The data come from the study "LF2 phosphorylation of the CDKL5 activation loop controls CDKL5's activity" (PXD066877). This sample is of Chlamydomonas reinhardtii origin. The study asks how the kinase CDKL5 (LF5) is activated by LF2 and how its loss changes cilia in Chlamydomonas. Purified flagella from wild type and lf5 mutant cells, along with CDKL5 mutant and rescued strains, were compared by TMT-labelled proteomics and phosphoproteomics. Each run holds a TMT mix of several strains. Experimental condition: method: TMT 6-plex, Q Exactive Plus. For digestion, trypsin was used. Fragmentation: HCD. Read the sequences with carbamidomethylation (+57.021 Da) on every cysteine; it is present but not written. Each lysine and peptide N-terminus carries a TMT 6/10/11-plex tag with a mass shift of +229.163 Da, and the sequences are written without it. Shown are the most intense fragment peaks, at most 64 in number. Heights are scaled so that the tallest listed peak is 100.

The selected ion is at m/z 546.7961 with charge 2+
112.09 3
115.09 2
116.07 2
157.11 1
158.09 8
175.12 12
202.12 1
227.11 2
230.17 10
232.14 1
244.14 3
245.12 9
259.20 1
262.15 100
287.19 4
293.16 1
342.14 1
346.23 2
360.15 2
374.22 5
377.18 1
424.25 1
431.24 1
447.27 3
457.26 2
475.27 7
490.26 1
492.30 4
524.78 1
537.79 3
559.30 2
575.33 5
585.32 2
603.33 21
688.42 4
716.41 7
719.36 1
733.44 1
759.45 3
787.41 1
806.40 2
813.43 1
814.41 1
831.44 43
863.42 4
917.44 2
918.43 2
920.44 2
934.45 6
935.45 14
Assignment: GSTQLDSR
Posterior probability: 99%
PTMs: only the fixed ones
Chemical formula: C41[13C]4H78N13[15N]O17
Precursor mass error: +0.2 ppm
Matched intensity: 83%
Cleavages seen: 7 of 7
Protein match: Uncharacterized protein (CHLRE_03g185150v5, A8IRJ4)
Order not fixed by the main ion series: none
Assigned peaks:
112.09 3 imm. R-NH3
115.09 2 ?
116.07 2 ?
157.11 1 y1-H2O
158.09 8 y1-NH3
175.12 12 y1
202.12 1 ?
227.11 2 ?
230.17 10 intact tag
232.14 1 ?
244.14 3 y2-H2O
245.12 9 y2-NH3
259.20 1 a1
262.15 100 y2
287.19 4 b1
293.16 1 ?
342.14 1 ?
346.23 2 a2
360.15 2 y3-NH3
374.22 5 b2
377.18 1 y3
424.25 1 ?
431.24 1 ?
447.27 3 a3
457.26 2 b3-H2O
475.27 7 b3
490.26 1 y4
492.30 4 ?
524.78 1 ?
537.79 3 parent-H2O++
559.30 2 ?
575.33 5 a4
585.32 2 b4-H2O
603.33 21 b4
688.42 4 a5
716.41 7 b5
719.36 1 y6
733.44 1 ?
759.45 3 ?
787.41 1 ?
806.40 2 y7
813.43 1 b6-H2O
814.41 1 b6-NH3
831.44 43 b6
863.42 4 ?
917.44 2 ?
918.43 2 ?
920.44 2 ?
934.45 6 ?
935.45 14 ?